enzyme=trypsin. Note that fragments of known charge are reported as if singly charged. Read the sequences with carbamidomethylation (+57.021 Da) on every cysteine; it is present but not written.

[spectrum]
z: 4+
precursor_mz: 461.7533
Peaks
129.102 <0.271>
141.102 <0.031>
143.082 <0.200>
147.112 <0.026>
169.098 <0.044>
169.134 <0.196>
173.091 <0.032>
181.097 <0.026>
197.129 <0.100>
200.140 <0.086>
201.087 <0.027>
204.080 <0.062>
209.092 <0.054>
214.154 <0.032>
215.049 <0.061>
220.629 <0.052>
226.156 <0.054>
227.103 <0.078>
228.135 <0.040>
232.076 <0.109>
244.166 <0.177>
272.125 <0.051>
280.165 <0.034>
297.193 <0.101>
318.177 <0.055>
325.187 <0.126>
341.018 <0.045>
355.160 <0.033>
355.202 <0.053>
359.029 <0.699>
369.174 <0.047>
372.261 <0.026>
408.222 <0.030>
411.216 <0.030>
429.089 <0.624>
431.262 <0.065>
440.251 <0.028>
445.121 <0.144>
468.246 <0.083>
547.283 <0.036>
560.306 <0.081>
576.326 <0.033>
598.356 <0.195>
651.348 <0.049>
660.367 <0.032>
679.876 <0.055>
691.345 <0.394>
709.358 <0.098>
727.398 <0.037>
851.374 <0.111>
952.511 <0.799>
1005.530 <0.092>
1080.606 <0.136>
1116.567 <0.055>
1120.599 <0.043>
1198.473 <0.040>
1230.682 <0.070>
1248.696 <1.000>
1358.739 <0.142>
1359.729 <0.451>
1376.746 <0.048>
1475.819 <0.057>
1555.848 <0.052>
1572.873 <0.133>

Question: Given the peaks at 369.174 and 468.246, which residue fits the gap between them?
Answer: The residue matching the gap of 99.072 is valine (V), residue mass 99.068.

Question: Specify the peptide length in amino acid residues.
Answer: 17 residues long.

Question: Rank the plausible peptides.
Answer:
1. AAEPVQPAKPQEPEKPK 99%

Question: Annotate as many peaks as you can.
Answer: y1 = 147.112, y2 = 244.166, y3 = 372.261, y5 = 598.356, y6 = 727.398, y8 = 952.511, y8+++ = 318.177, y9 = 1080.606, y10++ = 576.326, y11 = 1248.696, y12 = 1376.746, y13 = 1475.819, y14 = 1572.873, b2 = 143.082, b3 = 272.125, b4 = 369.174, b5 = 468.246, y1-H2O = 129.102, y2-H2O = 226.156, y6-H2O++ = 355.202, y11-H2O = 1230.682, y12-H2O = 1358.739, y12-NH3 = 1359.729, y12-H2O++ = 679.876, y14-NH3 = 1555.848, a5 = 440.251, int. PA-CO = 141.102, int. PA = 169.098, int. PV-CO = 169.134, int. AE-CO = 173.091, int. PV = 197.129, int. AK = 200.140, int. AE = 201.087, int. EP-H2O = 209.092, int. EP = 227.103, int. VQ = 228.135, int. PAK = 297.193, int. PVQ = 325.187, int. PQE = 355.160, int. PAKPQE = 651.348

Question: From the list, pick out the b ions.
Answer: b2, b3, b4 and b5.

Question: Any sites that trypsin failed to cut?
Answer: Missed sites: 0.

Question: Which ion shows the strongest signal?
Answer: What appears at m/z 1248.696 is y11, namely the last 11 residues (PAKPQEPEKPK), charge 1+.

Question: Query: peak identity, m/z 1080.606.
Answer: Ion: y9. m/z: 1080.606. Corresponds to the last 9 residues (KPQEPEKPK), charge 1+.